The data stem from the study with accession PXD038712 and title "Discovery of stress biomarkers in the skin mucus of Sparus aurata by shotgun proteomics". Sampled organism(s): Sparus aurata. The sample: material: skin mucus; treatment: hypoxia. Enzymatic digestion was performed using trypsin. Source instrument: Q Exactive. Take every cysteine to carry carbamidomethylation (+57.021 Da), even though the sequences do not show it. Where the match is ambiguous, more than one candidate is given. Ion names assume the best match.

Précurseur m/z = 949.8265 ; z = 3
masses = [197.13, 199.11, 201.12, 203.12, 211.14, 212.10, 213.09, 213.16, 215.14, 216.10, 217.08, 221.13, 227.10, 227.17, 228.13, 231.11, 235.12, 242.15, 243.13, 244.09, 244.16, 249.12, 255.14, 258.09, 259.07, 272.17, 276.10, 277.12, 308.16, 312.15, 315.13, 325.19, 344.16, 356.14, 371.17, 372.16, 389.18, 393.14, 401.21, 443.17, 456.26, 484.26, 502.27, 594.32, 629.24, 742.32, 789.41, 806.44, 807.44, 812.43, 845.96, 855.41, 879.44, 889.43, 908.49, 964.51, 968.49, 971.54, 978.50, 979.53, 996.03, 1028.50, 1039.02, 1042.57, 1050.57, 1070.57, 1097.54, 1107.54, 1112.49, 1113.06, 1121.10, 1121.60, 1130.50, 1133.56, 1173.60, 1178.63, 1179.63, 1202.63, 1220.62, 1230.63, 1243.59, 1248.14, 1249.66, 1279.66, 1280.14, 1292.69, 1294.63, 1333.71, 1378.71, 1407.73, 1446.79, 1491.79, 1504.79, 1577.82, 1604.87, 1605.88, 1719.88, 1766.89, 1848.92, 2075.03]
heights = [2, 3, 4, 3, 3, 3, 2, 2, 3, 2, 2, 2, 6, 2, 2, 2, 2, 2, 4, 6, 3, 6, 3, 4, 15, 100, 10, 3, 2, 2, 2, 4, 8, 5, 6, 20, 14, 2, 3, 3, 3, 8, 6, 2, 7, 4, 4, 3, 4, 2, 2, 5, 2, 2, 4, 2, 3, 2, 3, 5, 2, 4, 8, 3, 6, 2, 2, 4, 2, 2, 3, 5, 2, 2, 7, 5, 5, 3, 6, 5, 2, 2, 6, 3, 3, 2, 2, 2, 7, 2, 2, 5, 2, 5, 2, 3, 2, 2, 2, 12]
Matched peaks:
- 272.17: y2 +PR
- 807.44: y7
- 908.49: y8 +T
- 979.53: y9 +A
- 1050.57: y10 +A
- 1178.63: y11 +Q
- 1249.66: y12 +A
- 1378.71: y13 +E
- 1491.79: y14 +L
- 1604.87: y15 +L
- 996.03: y19^2
- 1173.60: y22^2 +PEE
- 276.10: b2 +QM(ox)
- 389.18: b3 +L
- 502.27: b4 +L
- 1130.50: b10
- 1243.59: b11 +L
- 255.14: y2-17
- 212.10: b2-64
- 258.09: b2-18
- 259.07: b2-17
- 325.19: b3-64
- 371.17: b3-18
- 372.16: b3-17
- 484.26: b4-18
- 1112.49: b10-18
- 1280.14: b24-17^2
- 199.11: internal-PE-28
- 211.14: internal-LP
- 213.09: internal-DP
- 215.14: internal-LE-28
- 217.08: internal-ES
- 227.10: internal-PE
- 227.17: internal-LL
- 243.13: internal-LE
- 356.14: internal-PEE
- 443.17: internal-PEES
- 629.24: internal-PEESAD
- 1179.63: y11 iso1
- 1605.88: y15 iso1
Ranking:
1. QM(ox)LLPEESADLLLEAQAATGHIIDPR (prob. 0.99)
Modified residues: oxidation on M2 | Formula: C123H203N33O42S | Share of listed intensity explained: 61% | Bonds covered: 15 of 25 | Order taken from the database: Q1-M2, P5-E7, S8-D10, G20-D24, P25-R26